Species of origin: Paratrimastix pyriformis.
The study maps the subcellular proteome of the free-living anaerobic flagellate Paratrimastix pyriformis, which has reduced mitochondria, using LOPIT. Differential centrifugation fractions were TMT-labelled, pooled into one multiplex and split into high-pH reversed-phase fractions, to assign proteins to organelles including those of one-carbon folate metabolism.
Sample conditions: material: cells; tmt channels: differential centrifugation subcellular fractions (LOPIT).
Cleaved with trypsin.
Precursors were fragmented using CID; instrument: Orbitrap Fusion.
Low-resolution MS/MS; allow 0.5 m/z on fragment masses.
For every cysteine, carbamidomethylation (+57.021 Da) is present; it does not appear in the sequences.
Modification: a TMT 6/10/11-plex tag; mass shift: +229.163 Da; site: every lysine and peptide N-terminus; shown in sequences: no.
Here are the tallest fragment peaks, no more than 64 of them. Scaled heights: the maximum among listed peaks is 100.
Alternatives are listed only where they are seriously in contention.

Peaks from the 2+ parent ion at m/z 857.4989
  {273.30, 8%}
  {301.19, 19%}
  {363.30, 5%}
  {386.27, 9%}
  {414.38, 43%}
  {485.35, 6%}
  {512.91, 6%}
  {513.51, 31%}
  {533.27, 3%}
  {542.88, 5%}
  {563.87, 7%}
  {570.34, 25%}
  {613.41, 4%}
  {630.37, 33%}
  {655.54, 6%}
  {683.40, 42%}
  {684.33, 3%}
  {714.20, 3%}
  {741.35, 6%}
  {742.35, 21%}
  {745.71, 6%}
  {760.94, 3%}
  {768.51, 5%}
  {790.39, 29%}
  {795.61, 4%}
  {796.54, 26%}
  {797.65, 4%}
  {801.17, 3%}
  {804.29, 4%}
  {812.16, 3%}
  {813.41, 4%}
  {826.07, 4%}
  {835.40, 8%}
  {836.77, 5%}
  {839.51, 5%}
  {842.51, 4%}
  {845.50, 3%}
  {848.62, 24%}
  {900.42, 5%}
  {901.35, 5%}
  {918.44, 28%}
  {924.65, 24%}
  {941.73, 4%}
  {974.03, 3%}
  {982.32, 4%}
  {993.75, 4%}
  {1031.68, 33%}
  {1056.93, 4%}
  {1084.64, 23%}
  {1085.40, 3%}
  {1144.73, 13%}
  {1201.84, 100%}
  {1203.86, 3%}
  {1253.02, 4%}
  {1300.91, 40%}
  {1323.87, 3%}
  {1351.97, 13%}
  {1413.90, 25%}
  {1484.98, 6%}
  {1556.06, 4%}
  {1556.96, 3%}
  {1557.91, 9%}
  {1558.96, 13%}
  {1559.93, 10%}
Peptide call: ALVGLLQCPAVTSR, confident, 99%
Mods: only the fixed ones
Molecular formula: C72[13C]4H133N20[15N]O21S
Mass error: +1.3 ppm
Intensity explained: 77%
Bonds covered: 10 of 13
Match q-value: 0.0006
Measured neutral mass: 1712.983 Da
Annotated peaks:
  1201.84 y(11)
  414.38 b(2)
  683.40 b(5)
  1300.91 y(12)
  630.37 y(6)
  1031.68 y(9)
  513.51 b(3)
  790.39 y(7)
  918.44 y(8)
  796.54 b(6)
  570.34 b(4)
  1413.90 y(13)
  924.65 b(7)
  848.62 p-H2O++
  1084.64 b(8)
  301.19 b(1)
  1351.97 b(11)
  1144.73 y(10)
  386.27 a(2)
  273.30 a(1)
  485.35 a(3)
  655.54 a(5)
  768.51 a(6)
  363.30 y(3)
  900.42 y(8)-H2O
  613.41 y(6)-NH3
  797.65 b(6) isotope
  684.33 b(5) isotope
  533.27 y(5)
  1323.87 a(11)